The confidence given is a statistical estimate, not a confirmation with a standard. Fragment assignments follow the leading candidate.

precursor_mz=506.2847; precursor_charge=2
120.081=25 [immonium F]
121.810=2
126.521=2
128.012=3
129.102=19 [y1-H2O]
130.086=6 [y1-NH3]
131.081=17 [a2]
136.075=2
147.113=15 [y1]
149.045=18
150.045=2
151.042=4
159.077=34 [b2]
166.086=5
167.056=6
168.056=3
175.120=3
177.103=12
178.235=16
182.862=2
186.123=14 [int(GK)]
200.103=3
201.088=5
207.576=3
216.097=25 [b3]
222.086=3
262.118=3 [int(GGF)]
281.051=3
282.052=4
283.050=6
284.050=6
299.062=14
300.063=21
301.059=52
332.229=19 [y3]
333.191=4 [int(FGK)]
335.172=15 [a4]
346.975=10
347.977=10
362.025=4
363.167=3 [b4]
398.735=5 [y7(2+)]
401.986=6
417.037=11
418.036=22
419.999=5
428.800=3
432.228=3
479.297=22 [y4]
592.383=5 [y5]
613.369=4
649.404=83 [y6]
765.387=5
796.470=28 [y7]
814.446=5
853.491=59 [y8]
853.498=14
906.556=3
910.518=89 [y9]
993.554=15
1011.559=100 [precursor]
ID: TGGFGLFGKK 99%
Modifications: none | Calculated mass: 1010.5549 Da | Mass error: -0.1 ppm | Cleavages seen: 8 of 9 | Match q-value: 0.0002 | Source protein: Protein 4.1 homolog isoform X1 (LOC113494423, A0A7E5VJS5) | Neutral mass: 1010.555 Da | Order not fixed by the main ion series: G8-K9

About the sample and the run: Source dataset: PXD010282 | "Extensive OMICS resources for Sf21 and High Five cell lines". The study covers Spodoptera frugiperda and Trichoplusia ni. Experimental condition: strain: High Five; material: cells; extract: tryptic peptides, high pH reversed-phase prefractionated; method: MaxQuant Andromeda peak list, HCD FTMS. Cleavage enzyme: trypsin. Multiply charged fragments may be listed at their singly charged m/z, since the data were charge-deconvoluted.